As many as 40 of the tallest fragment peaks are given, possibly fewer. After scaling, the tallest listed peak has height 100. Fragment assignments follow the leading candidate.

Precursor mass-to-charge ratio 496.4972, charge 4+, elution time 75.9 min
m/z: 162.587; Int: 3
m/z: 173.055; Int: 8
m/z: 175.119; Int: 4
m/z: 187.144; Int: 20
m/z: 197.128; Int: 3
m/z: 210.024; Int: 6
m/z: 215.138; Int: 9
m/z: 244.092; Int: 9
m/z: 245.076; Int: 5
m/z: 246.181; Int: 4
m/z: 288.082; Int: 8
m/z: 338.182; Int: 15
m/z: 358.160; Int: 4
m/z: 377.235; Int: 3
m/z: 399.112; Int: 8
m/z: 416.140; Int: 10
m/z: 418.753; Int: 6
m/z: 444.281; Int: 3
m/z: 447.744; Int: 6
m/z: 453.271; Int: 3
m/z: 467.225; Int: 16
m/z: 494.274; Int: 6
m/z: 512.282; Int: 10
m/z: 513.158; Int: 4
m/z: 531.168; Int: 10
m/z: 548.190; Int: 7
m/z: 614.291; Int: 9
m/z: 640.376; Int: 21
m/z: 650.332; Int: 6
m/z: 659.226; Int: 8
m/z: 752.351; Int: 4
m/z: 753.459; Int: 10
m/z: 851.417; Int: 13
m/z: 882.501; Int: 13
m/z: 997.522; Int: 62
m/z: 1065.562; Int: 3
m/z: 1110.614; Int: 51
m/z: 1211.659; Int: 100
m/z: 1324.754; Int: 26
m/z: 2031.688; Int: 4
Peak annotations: 246.181 y2 | 512.282 y4 | 640.376 y5 | 753.459 y6 | 377.235 y6++ | 882.501 y7 | 997.522 y8 | 1110.614 y9 | 1211.659 y10 | 1324.754 y11 | 173.055 b2 | 288.082 b3 | 416.140 b4 | 531.168 b5 | 659.226 b6 | 494.274 y4-H2O | 399.112 b4-NH3 | 513.158 b5-H2O | 187.144 int LT-CO | 197.128 int LT-H2O | 215.138 int LT | 244.092 int DQ | 245.076 int DE | 358.160 int LDE
Top hit: DGDQDQLTLDEIKEHVK
Confidence: 0.99
Modifications: none | Chemical formula: C83H135N23O33 | Calculated mass: 1981.9593 Da | Precursor mass error: +0.2 ppm | Matched intensity: 79% | Bonds covered: 13 of 16 | From protein: 26S proteasome non-ATPase regulatory subunit 3 (LOC113068427, A0A6P6MKI1) | Protein positions: 34-50 | Neutral mass: 1981.960 Da | Stretches of unproven order: D1-G2, E14-H15, V16-K17

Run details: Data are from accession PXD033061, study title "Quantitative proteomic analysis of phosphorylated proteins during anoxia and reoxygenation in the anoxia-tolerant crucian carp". Sampled organism(s): Carassius carassius. The digesting enzyme was trypsin. The instrument in this experiment was Q Exactive.